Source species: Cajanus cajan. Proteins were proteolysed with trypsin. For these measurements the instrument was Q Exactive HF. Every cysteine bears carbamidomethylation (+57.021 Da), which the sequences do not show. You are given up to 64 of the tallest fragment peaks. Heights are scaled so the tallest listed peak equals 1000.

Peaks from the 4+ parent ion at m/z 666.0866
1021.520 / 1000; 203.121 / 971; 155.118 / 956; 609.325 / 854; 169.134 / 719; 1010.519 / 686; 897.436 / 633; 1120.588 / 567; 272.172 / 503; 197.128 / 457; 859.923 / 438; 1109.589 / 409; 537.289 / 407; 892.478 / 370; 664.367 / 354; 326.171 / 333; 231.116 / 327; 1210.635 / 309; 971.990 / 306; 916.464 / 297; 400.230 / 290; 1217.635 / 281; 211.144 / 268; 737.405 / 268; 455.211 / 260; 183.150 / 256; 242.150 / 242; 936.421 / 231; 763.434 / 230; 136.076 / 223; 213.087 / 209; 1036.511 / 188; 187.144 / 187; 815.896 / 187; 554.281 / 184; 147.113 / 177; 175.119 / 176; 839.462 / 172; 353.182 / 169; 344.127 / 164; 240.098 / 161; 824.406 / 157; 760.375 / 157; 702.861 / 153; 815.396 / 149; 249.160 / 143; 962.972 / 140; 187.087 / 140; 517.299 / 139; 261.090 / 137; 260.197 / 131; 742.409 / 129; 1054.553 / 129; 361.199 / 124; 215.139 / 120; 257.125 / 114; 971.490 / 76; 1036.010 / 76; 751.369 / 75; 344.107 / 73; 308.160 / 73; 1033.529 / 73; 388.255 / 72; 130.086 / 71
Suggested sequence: VMETLQQLAQDGHTVICSIHQPR
Estimated confidence: almost certain
Calculated monoisotopic mass: 2660.3163 Da
Error: +0.4 ppm
Matched intensity: 40%
Bond coverage: 15 of 22
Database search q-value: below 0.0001
Source protein: ABC transporter G family member 7 (KK1_008088, A0A151U7T0)
Protein's organism: Cajanus cajan
Neutral mass: 2660.317 Da
Residues whose order the peaks leave open: V1-M2, E3-Q7, G12-H13, S18-I19
Annotated peaks: y1 175.12; y2 272.17; y3 400.23; y4 537.29; y6 737.41; y7 897.44; y8 1010.52; y9 1109.59; y10 1210.64; y12^2 702.86; y13^2 760.38; y14^2 824.41; y15^2 859.92; y16^2 916.46; b2 231.12; b17^2 962.97; y13-H2O^2 751.37; y14-H2O^2 815.40; y14-NH3^2 815.90; y17-H2O^2 971.49; y17-NH3^2 971.99; y18-NH3^2 1036.01; a2 203.12
Likely also present: IPVEEVFEQLK, 2+, precursor 665.87. Ions: y1 147.11; b2 211.14; y2 260.20; y3 388.26; y4 517.30; y5 664.37; y6 763.43; y7 892.48; y8 1021.52; y9 1120.59; y10 1217.64